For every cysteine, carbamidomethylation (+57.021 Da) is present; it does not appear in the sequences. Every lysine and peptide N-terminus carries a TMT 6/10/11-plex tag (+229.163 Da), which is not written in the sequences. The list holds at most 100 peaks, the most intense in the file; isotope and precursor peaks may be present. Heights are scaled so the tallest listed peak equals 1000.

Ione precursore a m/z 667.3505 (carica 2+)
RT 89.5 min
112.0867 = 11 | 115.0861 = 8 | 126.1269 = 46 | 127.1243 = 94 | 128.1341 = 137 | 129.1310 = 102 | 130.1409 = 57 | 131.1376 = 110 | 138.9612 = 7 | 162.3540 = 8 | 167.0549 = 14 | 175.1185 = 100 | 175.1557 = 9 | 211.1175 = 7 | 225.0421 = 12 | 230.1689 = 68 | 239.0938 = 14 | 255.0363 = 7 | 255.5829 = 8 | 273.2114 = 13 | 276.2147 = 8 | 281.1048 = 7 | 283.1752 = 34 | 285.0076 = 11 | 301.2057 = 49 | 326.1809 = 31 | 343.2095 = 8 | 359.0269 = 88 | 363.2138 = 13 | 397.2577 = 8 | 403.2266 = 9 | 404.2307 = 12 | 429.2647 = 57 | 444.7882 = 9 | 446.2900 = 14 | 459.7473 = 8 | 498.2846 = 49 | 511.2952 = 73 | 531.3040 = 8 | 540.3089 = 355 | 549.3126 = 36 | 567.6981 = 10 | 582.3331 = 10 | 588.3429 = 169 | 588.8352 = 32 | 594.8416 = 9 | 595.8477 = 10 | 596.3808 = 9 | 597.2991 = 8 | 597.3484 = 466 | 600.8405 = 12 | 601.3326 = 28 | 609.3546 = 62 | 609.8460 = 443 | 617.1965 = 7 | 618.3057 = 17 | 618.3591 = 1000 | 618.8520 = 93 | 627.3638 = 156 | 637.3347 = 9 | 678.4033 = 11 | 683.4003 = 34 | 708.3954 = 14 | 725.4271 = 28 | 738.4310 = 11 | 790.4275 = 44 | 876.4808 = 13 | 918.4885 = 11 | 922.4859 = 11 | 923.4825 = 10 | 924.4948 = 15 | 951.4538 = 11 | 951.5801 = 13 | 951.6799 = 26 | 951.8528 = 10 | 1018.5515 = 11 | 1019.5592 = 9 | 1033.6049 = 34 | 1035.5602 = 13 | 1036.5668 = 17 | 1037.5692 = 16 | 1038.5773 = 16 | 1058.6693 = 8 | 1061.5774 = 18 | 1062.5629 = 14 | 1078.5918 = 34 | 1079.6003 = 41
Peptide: AQS[+79.9663]ARPAPAR - 0.99
Molecular formula: C50[13C]4H94N18[15N]O18P; Monoisotopic mass: 1332.6866 Da; Bond coverage: 6 of 9; Source protein: Uncharacterized protein (CHLRE_08g375050v5, A8IZF3); Precursor neutral mass: 1332.686 Da
Fragment assignments:
imm. R-NH3: 112.0867
reporter ion: 126.1269
reporter ion: 127.1243
reporter ion: 128.1341
reporter ion: 129.1310
reporter ion: 130.1409
reporter ion: 131.1376
y1: 175.1185
whole tag: 230.1689
a1: 273.2114
b1: 301.2057
y3-NH3: 326.1809
y3: 343.2095
b5-H3PO4^2: 363.2138
y8-H3PO4^2: 404.2307
b2: 429.2647
b3-H3PO4: 498.2846
y5: 511.2952
b9-H3PO4^2: 531.3040
precursor-H3PO4^2: 618.3591
b5-H3PO4: 725.4271
y7: 738.4310

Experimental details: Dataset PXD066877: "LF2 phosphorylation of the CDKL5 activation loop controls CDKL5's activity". The material is from Chlamydomonas reinhardtii. Experimental condition: method: TMT 6-plex, Q Exactive Plus. Digestion of the proteins employed trypsin. Ions fragmented via HCD.